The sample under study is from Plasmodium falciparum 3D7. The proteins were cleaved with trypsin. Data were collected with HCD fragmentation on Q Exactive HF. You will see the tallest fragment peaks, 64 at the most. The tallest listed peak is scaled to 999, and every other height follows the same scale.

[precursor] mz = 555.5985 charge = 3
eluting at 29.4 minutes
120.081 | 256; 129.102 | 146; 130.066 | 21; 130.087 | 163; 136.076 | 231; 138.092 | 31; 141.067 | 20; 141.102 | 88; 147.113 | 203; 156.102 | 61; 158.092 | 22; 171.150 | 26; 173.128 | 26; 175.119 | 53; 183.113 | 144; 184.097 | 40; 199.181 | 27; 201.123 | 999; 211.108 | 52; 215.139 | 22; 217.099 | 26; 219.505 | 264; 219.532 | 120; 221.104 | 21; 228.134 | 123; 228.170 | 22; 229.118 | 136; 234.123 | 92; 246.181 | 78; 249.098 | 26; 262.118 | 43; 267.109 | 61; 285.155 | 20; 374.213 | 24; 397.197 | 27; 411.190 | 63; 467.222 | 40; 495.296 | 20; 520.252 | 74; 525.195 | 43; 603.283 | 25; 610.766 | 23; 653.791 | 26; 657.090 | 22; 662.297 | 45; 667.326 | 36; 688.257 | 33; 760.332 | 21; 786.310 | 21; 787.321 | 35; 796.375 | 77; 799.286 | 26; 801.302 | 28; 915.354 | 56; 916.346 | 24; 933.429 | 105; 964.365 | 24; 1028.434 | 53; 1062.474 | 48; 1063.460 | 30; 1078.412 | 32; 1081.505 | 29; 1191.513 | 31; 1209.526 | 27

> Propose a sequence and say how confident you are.
DLINFEHEEEYVK
Estimated probability: 99%

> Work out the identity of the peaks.
120.081 immonium F, 129.102 y_1-H2O, 130.087 y_1-NH3, 136.076 immonium Y, 147.113 y_1, 201.123 a_2, 211.108 b_2-H2O, 228.134 int IN, 228.170 y_2-H2O, 229.118 b_2, 234.123 int NF-CO, 246.181 y_2, 249.098 int EH-H2O, 262.118 int NF, 267.109 int EH, 467.222 y_7++, 525.195 int EHEE, 653.791 y_10-NH3++, 662.297 y_10++, 667.326 y_5, 796.375 y_6, 933.429 y_7, 1062.474 y_8

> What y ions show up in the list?
y1, y2, y5, y6, y7, y8 and y10.

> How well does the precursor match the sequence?
Theoretical m/z 555.5983; mass error +0.4 ppm.